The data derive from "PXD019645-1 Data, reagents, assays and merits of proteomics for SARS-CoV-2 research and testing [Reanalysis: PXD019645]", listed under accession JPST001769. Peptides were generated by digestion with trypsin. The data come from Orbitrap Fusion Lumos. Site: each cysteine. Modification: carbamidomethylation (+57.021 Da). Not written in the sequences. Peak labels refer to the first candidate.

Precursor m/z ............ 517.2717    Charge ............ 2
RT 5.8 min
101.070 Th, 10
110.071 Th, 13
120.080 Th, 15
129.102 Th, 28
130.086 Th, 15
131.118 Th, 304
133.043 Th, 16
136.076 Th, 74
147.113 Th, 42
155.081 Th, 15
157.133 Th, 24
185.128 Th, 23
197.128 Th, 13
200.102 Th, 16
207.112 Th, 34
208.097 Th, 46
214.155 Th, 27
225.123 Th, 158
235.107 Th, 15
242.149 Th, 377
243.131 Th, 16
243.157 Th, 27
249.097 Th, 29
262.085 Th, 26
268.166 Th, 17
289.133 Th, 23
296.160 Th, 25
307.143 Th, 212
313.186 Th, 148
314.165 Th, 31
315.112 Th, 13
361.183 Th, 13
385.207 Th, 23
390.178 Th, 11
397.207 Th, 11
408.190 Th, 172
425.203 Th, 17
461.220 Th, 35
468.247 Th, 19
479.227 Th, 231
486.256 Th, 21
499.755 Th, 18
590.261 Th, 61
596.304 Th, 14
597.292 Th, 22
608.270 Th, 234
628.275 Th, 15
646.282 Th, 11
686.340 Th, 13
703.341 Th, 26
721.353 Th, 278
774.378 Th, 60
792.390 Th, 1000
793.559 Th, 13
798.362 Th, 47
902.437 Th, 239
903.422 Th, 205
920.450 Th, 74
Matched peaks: y1 147.113, y2 307.143, y3 408.190, y4 479.227, y5 608.270, y6 721.353, y6++ 361.183, y7 792.390, y8 920.450, b2 242.149, b3 313.186, y1-H2O 129.102, y1-NH3 130.086, y2-H2O 289.133, y3-H2O 390.178, y4-H2O 461.220, y5-H2O 590.261, y6-H2O 703.341, y7-H2O 774.378, y8-H2O 902.437, y8-NH3 903.422, b2-NH3 225.123, b3-NH3 296.160, a2 214.155, internal-AL-CO 157.133, internal-AL 185.128, internal-QA 200.102, internal-LE 243.131, internal-TC 262.085, internal-ALEA 385.207, immonium Q 101.070, immonium C(cam) 133.043
Candidate: LQALEATCK
Confidence: near certain, 99%
Mods: only the fixed ones
Theoretical neutral mass: 1032.5274 Da
Matched intensity: 82%
Measured neutral mass: 1032.529 Da
Order not fixed by the main ion series: none